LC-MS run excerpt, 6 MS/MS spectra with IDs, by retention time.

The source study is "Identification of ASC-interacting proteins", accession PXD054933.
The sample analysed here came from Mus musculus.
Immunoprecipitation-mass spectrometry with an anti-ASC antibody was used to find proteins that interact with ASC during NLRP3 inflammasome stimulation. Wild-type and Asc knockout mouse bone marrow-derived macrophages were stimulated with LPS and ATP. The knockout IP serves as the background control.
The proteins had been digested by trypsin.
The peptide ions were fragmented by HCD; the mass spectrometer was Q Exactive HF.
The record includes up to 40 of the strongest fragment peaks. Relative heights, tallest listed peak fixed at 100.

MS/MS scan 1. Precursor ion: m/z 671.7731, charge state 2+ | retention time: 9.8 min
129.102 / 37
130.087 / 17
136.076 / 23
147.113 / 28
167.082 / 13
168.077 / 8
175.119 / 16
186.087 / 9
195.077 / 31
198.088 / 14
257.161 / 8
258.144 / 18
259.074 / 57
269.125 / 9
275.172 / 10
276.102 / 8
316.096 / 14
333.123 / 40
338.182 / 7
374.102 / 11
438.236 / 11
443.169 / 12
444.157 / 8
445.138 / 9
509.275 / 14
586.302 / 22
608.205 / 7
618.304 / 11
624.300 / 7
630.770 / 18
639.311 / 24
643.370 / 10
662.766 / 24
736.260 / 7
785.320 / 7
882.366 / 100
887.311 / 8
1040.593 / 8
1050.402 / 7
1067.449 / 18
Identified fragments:
y1-H2O	129.102
y1-NH3	130.087
Imm-Y	136.076
y1	147.113
internal GQ	186.087
y2-H2O	257.161
y2-NH3	258.144
b2-NH3	259.074
b3-CH4SO	269.125
y2	275.172
b2	276.102
b3-NH3	316.096
b3	333.123
internal PC[+58.0055]D	374.102
y3	438.236
b4-H2O	443.169
b4-NH3	444.157
internal PC[+58.0055]DA	445.138
y4	509.275
internal PC[+58.0055]DAY	608.205
y5	624.300
precursor-H2O++	662.766
internal PC[+58.0055]DAYQ	736.260
y6	785.320
y7	882.366
b8-H2O	887.311
y9	1067.449
Proposed peptide: QM[+15.9949]GQPC[+58.0055]DAYQK
Probability correct: 90%
Other contenders: none in contention
Protein: Desmoplakin (Dsp, E9Q557)
Species: Mus musculus

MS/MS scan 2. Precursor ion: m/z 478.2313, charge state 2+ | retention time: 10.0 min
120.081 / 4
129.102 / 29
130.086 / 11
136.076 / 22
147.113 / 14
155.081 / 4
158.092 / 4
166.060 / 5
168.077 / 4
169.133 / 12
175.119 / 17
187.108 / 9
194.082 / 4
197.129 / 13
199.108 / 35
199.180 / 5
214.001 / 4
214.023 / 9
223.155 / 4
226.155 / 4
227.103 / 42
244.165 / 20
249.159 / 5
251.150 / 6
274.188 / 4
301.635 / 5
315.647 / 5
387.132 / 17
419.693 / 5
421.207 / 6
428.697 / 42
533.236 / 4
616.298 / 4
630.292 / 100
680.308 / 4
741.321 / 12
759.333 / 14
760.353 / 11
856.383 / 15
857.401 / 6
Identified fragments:
y1-H2O	129.102
y1-NH3	130.086
y1	147.113
a2	169.133
b2	197.129
internal PE-CO	199.108
y2-H2O	226.155
internal PE	227.103
y2	244.165
y5++	315.647
internal PC[+58.0055]Q	387.132
y7-H2O++	419.693
y7++	428.697
y4	533.236
y5	630.292
y6-H2O	741.321
y6	759.333
y7	856.383
Proposed peptide: VPEPC[+58.0055]QPK
Probability correct: 90%
Other contenders: none in contention
Protein: Cornifin-A (Sprr1a, Q62266)
Species: Mus musculus

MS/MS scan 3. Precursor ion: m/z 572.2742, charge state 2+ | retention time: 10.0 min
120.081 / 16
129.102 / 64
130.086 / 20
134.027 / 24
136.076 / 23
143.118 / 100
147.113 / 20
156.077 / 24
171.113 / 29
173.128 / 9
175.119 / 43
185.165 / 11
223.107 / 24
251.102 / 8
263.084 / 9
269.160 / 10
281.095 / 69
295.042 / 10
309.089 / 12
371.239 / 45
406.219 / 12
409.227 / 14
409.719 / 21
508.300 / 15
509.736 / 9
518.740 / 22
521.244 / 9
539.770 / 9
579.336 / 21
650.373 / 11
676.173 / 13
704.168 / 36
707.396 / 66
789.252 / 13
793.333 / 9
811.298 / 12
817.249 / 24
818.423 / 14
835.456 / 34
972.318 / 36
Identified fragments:
Imm-F	120.081
a1	134.027
y1	175.119
a2	281.095
b2	309.089
y3	371.239
y8-NH3++	409.719
y4	508.300
y5	579.336
y6	650.373
y7	707.396
y8-NH3	818.423
y8	835.456
Proposed peptide: C[+58.0055]FQGAAHPVR
Probability correct: 90%
Other contenders: none in contention

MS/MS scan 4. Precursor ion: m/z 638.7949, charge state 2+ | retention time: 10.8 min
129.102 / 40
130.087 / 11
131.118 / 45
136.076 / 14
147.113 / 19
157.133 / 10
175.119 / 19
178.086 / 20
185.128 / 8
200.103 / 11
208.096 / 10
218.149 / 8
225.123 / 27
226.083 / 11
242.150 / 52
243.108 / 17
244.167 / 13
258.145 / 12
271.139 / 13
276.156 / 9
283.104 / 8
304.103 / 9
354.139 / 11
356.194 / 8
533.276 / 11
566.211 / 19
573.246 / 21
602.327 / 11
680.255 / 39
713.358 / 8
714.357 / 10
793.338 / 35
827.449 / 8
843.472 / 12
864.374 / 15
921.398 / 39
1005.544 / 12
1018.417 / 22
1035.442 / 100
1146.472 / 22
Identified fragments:
y1-H2O	129.102
y1-NH3	130.087
y1	147.113
internal AL-CO	157.133
internal AL	185.128
b2-NH3	225.123
b2	242.150
internal QN	243.108
y2-H2O	258.145
y2	276.156
b3	356.194
y4	566.211
y10-H2O++	573.246
y5	680.255
y6	793.338
y7	864.374
y8	921.398
y9-NH3	1018.417
y9	1035.442
y10-NH3	1146.472
Proposed peptide: IQNGALNC[+58.0055]EEK
Probability correct: 90%
Other contenders: none in contention
Protein: Microtubule-actin cross-linking factor 1, isoforms 1/2/3/4 (Macf1, Q9QXZ0)
Species: Mus musculus

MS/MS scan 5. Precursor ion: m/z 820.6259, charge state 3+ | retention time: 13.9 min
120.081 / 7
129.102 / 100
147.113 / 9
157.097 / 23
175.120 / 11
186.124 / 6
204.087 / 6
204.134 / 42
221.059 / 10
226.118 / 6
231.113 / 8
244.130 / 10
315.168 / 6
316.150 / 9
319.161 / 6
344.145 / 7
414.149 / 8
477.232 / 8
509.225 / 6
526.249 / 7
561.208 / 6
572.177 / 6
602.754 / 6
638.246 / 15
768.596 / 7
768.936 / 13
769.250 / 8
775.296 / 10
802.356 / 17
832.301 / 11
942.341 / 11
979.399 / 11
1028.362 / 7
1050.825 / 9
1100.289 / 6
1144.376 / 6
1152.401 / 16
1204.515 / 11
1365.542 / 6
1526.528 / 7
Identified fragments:
Imm-F	120.081
a2	129.102
y1	147.113
b2	157.097
y2-H2O	186.124
y2	204.134
b3-H2O	226.118
b3	244.130
y3	319.161
y5	477.232
y11++	602.754
y6	638.246
y20+++	768.596
y20+++ iso1	768.936
y7	775.296
y14++	832.301
y16++	942.341
y9	979.399
y18++	1028.362
y20++	1152.401
y11	1204.515
y12	1365.542
y13	1526.528
Proposed peptide: GVSC[+58.0055]GDGYHC[+58.0055]C[+58.0055]PQGFHC[+58.0055]SADGK
Probability correct: 90%
Other contenders: none in contention
Protein: Progranulin (Grn, P28798)
Species: Mus musculus

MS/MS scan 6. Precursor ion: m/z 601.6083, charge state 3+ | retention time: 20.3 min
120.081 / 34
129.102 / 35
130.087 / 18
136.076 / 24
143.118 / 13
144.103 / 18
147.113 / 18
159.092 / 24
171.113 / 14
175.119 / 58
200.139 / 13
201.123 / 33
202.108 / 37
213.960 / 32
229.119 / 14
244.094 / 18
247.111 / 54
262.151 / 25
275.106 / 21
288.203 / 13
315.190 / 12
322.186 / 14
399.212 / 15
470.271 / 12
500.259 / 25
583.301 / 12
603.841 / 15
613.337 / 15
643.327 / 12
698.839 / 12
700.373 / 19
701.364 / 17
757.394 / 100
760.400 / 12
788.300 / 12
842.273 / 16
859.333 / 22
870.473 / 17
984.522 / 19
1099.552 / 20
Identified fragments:
internal LG-CO	143.118
Imm-W	159.092
internal LG	171.113
y1	175.119
internal SL	201.123
internal DQ	244.094
a2	247.111
y2	262.151
b2	275.106
y3	399.212
y4	500.259
y5	613.337
y11++	643.327
y12-NH3++	698.839
y6	700.373
y7	757.394
y8	870.473
y9	984.522
y10	1099.552
Proposed peptide: IC[+58.0055]DQWDNLGSLTHSR
Probability correct: 90%
Other contenders: none in contention
Protein: Alpha-actinin-4 (Actn4, P57780)
Species: Mus musculus